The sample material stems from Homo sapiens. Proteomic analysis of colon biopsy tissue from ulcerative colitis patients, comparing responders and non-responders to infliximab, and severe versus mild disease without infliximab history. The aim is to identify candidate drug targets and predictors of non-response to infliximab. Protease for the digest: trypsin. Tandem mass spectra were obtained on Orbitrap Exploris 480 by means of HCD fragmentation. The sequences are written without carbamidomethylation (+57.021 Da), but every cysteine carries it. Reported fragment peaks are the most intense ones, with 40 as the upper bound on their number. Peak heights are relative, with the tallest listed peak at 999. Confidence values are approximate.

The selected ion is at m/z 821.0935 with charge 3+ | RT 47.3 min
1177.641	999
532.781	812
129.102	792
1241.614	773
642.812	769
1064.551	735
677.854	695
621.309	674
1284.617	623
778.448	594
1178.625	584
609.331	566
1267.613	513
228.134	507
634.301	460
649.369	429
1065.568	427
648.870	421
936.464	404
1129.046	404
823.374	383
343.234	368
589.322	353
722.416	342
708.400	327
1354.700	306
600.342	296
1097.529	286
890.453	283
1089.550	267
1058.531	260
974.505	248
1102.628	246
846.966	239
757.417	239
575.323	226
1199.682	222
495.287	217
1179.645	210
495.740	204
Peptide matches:
* IKPHLMSQELPEDWDK(carb)QPVK [0.40]
* another sequence or form [0.60]
Measured neutral mass: 2460.259 Da
Assignments: 1177.64 b10, 532.78 b9^2, 129.10 y1-H2O, 642.81 y10^2, 1064.55 b9, 1284.62 y10, 634.30 y10-NH3^2, 343.23 y3, 589.32 b10^2, 1058.53 y8, 757.42 y6